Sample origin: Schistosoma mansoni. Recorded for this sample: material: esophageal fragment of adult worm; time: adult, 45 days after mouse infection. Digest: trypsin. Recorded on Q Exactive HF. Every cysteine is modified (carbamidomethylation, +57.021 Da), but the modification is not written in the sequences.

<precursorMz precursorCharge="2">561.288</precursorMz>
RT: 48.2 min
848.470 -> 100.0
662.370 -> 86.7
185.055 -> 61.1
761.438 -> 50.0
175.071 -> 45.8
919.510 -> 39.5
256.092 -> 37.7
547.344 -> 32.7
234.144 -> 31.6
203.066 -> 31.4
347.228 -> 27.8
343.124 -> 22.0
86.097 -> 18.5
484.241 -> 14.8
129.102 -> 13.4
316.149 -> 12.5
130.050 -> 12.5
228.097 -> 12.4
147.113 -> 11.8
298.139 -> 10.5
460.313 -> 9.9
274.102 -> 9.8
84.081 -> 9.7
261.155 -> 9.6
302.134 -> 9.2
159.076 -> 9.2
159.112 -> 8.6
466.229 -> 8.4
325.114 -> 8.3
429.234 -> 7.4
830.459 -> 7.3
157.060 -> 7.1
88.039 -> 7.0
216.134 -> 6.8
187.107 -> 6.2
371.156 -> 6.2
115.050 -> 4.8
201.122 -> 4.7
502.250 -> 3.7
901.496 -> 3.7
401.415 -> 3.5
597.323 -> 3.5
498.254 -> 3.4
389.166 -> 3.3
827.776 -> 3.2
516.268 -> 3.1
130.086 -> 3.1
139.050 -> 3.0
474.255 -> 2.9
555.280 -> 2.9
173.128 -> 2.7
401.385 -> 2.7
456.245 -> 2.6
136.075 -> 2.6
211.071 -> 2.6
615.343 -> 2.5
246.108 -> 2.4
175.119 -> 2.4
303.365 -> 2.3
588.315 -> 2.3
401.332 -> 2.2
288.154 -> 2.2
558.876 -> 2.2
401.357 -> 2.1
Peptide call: DSASVDSLLSK
How sure: almost certain, 99%
Lower-ranked matches: none found
Chemical formula: C46H80N12O20
Monoisotopic mass: 1120.5612 Da
Cleavages seen: 9 of 10
Protein's organism: Schistosoma mansoni
Observed mass: 1120.561 Da
Identified fragments:
y1 147.113
y2 234.144
y3 347.228
y4 460.313
y5 547.344
y6 662.370
y7 761.438
y8 848.470
y9 919.510
b2 203.066
b3 274.102
y1-H2O 129.102
y1-NH3 130.086
y2-H2O 216.134
y8-H2O 830.459
y9-H2O 901.496
b2-H2O 185.055
b3-H2O 256.092
b4-H2O 343.124
a1 88.039
a2 175.071
a3 246.108
int(SA) 159.076
int(SV-CO) 159.112
int(SL-CO) 173.128
int(SV) 187.107
int(SL) 201.122
int(DSL-H2O) 298.139
int(SVD) 302.134
int(DSL) 316.149
int(SVDS) 389.166
int(DSLL) 429.234
imm. K-NH3 84.081
imm. L/I 86.097